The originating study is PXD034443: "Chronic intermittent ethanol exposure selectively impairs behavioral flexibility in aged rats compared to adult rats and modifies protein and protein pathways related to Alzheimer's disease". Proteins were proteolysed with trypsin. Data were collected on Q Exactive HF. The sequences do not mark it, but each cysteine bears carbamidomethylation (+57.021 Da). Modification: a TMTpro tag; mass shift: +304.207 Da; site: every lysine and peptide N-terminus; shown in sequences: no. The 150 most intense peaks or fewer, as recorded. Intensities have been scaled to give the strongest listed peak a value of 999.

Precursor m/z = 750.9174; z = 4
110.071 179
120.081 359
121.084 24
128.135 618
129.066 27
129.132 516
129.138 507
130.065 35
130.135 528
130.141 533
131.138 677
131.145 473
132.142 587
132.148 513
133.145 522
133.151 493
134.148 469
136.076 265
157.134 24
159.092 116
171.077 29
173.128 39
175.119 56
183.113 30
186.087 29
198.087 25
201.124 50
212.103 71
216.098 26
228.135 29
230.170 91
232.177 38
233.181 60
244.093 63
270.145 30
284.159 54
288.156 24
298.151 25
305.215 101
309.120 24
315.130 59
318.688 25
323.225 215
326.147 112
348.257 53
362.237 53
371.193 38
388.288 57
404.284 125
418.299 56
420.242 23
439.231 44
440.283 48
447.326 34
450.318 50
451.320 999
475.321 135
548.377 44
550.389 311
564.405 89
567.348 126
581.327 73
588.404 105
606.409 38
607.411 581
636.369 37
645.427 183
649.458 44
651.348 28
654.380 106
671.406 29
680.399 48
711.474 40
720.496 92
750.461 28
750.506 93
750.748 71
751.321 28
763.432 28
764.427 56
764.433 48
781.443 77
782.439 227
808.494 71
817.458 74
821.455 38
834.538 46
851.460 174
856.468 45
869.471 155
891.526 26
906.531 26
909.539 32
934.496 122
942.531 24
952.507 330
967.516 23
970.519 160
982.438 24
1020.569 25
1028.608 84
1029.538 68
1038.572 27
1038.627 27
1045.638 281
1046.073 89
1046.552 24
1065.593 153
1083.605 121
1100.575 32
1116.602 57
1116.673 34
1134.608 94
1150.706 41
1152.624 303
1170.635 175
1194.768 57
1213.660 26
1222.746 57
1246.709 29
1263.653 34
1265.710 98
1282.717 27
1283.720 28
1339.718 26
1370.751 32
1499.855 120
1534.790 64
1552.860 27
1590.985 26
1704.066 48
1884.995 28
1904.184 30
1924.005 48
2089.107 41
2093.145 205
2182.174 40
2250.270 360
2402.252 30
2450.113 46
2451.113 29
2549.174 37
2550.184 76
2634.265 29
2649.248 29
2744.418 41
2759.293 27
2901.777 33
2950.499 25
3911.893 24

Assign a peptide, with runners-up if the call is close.
1. VYSQSTLSLSTVANEAPNNLGVK | 99%

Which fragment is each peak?
128.135: reporter | 129.132: reporter | 129.138: reporter | 130.135: reporter | 130.141: reporter | 131.138: reporter | 131.145: reporter | 132.142: reporter | 132.148: reporter | 133.145: reporter | 133.151: reporter | 134.148: reporter | 136.076: immonium Y | 173.128: int(LS-CO) | 183.113: int(LS-H2O) | 186.087: int(AN) | 198.087: int(SQ-H2O) | 201.124: int(LS) | 212.103: int(PN) | 216.098: int(SQ) | 228.135: int(NL) | 244.093: int(NE) | 270.145: int(SLS-H2O) | 288.156: int(SLS) | 305.215: intact tag | 315.130: int(ANE) | 326.147: int(PNN) | 404.284: b1 | 439.231: int(PNNL) | 451.320: y1 | 550.389: y2 | 567.348: b2 | 607.411: y3 | 636.369: b3-H2O | 654.380: b3 | 720.496: y4 | 764.427: b4-H2O | 782.439: b4 | 834.538: y5 | 851.460: b5-H2O | 869.471: b5 | 952.507: b6-H2O | 970.519: b6 | 1028.608: y7-NH3 | 1045.638: y7 | 1065.593: b7-H2O | 1083.605: b7 | 1116.673: y8 | 1152.624: b8-H2O | 1170.635: b8 | 1265.710: b9-H2O | 1283.720: b9 | 1370.751: b10 | 1552.860: b12-H2O | 1884.995: b15

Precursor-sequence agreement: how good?
Since the calculated m/z is 750.9179, the error works out to -0.7 ppm.

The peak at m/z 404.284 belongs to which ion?
For m/z 404.284, the assignment is b1: the first residue (V), charge 1+.

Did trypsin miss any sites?
It has none.